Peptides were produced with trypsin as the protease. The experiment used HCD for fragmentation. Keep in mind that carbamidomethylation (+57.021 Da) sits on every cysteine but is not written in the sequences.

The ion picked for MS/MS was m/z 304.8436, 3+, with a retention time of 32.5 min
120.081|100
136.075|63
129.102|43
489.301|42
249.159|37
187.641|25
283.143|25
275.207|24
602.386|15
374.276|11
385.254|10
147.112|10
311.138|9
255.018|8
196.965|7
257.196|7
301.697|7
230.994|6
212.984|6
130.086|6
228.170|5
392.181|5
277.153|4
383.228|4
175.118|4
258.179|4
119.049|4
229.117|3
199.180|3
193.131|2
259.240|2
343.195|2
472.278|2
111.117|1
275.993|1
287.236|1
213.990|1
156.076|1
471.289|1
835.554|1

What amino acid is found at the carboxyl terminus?
Lysine (K).

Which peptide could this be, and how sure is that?
FYIDVKK, probability 99%

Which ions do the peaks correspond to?
mz,ion
120.081,immonium F
136.075,immonium Y
129.102,y1-H2O
489.301,y4
249.159,int. YI-CO
187.641,y3++
283.143,a2
275.207,y2
602.386,y5
374.276,y3
147.112,y1
311.138,b2
257.196,y2-H2O
301.697,y5++
130.086,y1-NH3
228.170,int. VK
392.181,int. YID
277.153,int. YI
383.228,y6++
258.179,y2-NH3
229.117,int. ID
343.195,int. DVK
472.278,y4-NH3
471.289,y4-H2O

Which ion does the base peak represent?
The signal at m/z 120.081 corresponds to immonium F, namely the immonium ion of phenylalanine.

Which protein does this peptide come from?
Vesicular inhibitory amino acid transporter (SLC32A1, Q9H598), residues 299 to 305.